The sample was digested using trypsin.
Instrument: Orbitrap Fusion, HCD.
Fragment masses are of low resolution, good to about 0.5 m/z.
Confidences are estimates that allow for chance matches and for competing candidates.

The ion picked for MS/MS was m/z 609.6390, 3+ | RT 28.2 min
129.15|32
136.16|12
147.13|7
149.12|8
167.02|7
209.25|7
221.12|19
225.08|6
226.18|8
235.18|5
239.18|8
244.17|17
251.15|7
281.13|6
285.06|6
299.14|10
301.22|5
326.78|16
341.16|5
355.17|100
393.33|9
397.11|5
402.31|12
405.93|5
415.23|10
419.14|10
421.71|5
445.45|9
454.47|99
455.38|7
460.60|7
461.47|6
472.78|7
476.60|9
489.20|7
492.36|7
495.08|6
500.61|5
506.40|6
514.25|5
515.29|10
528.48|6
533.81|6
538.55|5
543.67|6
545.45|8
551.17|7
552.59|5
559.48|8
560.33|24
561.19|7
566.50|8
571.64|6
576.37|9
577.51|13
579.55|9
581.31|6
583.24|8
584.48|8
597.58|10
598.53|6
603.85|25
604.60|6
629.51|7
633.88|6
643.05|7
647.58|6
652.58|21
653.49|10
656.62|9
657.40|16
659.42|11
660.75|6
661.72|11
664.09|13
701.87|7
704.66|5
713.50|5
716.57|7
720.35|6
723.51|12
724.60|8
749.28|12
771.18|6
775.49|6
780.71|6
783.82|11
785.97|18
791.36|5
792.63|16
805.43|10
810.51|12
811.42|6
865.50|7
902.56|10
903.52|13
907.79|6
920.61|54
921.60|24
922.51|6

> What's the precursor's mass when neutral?
1825.895 Da, the result of (m/z minus 1.00728) times 3.

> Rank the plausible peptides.
EKFREDDPSAHLASPK
Estimated confidence: 99%
Other contenders: none

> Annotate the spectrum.
y9++ = 454.47; b7 = 920.61; y1-H2O = 129.15; precursor-H2O+++ = 603.85; b7 isotope = 921.60; y6 = 652.58; y2 = 244.17; y6++ = 326.78; b14++ = 792.63; y7 = 723.51; b13++ = 749.28; y4 = 402.31; y8 = 810.51; b7-H2O = 902.56; y5 = 515.29; b6 = 805.43; y6 isotope = 653.49; b10-H2O++ = 579.55; y9-H2O++ = 445.45; y1 = 147.13; y8 isotope = 811.42; y12++ = 633.88; b12++ = 713.50; y8++ = 405.93

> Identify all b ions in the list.
b6, b7, b12, b13 and b14.